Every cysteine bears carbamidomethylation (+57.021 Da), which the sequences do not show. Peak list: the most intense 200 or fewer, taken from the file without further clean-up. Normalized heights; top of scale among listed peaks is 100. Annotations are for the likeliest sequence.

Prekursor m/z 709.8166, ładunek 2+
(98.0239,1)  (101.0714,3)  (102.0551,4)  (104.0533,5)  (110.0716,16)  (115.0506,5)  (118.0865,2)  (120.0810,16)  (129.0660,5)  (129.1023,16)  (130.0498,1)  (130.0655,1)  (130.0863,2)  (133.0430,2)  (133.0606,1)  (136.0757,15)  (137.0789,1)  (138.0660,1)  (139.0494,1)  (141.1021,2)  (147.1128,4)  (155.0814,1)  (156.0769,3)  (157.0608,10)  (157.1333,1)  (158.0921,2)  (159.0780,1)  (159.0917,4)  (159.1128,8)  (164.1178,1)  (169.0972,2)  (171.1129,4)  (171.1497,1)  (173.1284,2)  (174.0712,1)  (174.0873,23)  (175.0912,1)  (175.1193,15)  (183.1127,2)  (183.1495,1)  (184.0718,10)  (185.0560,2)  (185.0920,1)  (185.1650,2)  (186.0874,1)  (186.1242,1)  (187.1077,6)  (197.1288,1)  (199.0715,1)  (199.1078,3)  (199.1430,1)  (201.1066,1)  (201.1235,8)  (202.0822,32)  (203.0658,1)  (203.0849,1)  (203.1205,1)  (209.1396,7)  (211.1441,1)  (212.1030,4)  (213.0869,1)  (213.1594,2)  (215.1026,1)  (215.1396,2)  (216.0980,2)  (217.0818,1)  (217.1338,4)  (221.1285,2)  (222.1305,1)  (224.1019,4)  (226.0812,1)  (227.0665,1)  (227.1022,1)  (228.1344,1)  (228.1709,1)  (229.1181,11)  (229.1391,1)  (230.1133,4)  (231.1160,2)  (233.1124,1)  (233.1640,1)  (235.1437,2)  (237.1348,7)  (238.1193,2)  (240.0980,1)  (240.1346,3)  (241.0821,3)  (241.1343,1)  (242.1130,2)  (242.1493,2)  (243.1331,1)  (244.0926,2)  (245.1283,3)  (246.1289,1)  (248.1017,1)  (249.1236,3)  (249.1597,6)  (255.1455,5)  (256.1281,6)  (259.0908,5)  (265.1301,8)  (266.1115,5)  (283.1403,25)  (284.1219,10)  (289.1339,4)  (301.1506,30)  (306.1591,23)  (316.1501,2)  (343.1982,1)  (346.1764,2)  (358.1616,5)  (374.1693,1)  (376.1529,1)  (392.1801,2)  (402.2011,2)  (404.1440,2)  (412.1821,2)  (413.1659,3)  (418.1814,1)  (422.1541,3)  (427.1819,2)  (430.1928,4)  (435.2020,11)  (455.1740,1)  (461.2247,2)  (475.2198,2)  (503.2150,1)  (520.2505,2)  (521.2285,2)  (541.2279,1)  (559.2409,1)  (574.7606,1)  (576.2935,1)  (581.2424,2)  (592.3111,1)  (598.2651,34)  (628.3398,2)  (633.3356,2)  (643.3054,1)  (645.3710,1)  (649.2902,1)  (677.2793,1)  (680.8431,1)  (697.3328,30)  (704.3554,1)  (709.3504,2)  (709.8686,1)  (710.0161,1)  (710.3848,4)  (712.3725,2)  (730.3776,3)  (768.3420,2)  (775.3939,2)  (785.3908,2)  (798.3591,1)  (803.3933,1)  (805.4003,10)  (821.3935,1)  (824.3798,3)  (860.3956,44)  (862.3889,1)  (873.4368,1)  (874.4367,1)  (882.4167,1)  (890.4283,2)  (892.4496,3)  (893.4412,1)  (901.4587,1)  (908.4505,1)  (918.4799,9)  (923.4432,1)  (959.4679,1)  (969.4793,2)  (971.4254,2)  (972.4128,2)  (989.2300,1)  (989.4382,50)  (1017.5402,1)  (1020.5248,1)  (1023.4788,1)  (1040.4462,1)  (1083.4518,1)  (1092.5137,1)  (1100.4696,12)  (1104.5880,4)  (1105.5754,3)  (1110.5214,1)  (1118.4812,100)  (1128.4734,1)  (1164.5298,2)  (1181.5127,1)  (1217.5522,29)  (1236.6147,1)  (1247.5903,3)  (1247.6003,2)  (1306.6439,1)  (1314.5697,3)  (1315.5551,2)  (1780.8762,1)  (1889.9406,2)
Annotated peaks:
| m/z | ion |
|---|---|
| 175.12 | y1 +R |
| 306.16 | y2 +M |
| 435.20 | y3 +E |
| 598.27 | y4 +Y |
| 697.33 | y5 +V |
| 860.40 | y6 +Y |
| 989.44 | y7 +E |
| 1118.48 | y8 +E |
| 1217.55 | y9 +V |
| 202.08 | b2 +NS |
| 301.15 | b3 +V |
| 430.19 | b4 +E |
| 559.24 | b5 +E |
| 158.09 | y1-NH3 |
| 289.13 | y2-NH3 |
| 581.24 | y4-NH3 |
| 971.43 | y7-H2O |
| 972.41 | y7-NH3 |
| 1100.47 | y8-H2O |
| 184.07 | b2-H2O |
| 185.06 | b2-NH3 |
| 283.14 | b3-H2O |
| 284.12 | b3-NH3 |
| 412.18 | b4-H2O |
| 413.17 | b4-NH3 |
| 541.23 | b5-H2O |
| 174.09 | a2 |
| 402.20 | a4 |
| 159.11 | int. SV-CO |
| 169.10 | int. SV-H2O |
| 187.11 | int. SV |
| 201.12 | int. VE-CO |
| 229.12 | int. VE |
| 241.08 | int. EE-H2O |
| 259.09 | int. EE |
| 316.15 | int. SVE |
| 358.16 | int. VEE |
| 374.17 | int. EYV-H2O |
| 392.18 | int. EYV |
| 404.14 | int. EEY-H2O |
| 422.15 | int. EEY |
| 102.06 | immonium E |
| 104.05 | immonium M |
| 136.08 | immonium Y |
| 137.08 | immonium Y iso1 |
| 175.09 | a2 iso1 |
| 203.08 | b2 iso1 |
Ranking:
  NSVEEYVYEMR, firm, 99%
Monoisotopic mass: 1417.6184 Da
Mass error: +0.2 ppm
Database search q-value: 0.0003
From protein: Uncharacterized protein (NEMVEDRAFT_v1g233881, A7RFJ9)
Position in protein: 624-634
Measured neutral mass: 1417.619 Da
Order taken from the database: N1-S2

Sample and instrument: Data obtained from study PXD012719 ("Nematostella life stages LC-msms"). The sample analysed here came from Nematostella vectensis. Enzyme used for proteolysis: trypsin. Acquired on Q Exactive. Peaks come from MaxQuant's processed lists, in which most multiply charged fragments are given as 1+.